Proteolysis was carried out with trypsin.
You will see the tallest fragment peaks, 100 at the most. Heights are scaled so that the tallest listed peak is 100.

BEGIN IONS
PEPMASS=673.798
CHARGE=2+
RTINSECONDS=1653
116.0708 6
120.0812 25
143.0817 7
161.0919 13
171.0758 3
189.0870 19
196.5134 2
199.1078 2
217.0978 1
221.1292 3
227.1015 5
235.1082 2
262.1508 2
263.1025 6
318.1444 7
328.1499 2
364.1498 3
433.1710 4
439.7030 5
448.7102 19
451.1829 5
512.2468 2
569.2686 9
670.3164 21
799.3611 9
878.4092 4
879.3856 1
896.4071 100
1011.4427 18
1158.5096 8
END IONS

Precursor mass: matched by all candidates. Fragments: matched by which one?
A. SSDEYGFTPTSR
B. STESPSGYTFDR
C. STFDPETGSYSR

C
The b and y ion matches total 1 for A, 2 for B and 11 for C.

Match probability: 99%
Assigned peaks:
  120.0812 immonium F
  161.0919 a2+
  171.0758 b2-H2O+
  189.0870 b2+
  199.1078 internal PE-CO
  227.1015 internal PE
  235.1082 internal FD-CO
  262.1508 y2+
  263.1025 internal FD
  318.1444 b3-H2O+
  328.1499 internal PET
  364.1498 internal TFD
  433.1710 b4-H2O+
  439.7030 y8-H2O++
  448.7102 y8++
  451.1829 b4+
  512.2468 y4+
  569.2686 y5+
  670.3164 y6+
  799.3611 y7+
  878.4092 y8-H2O+
  879.3856 y8-NH3+
  896.4071 y8+
  1011.4427 y9+
  1158.5096 y10+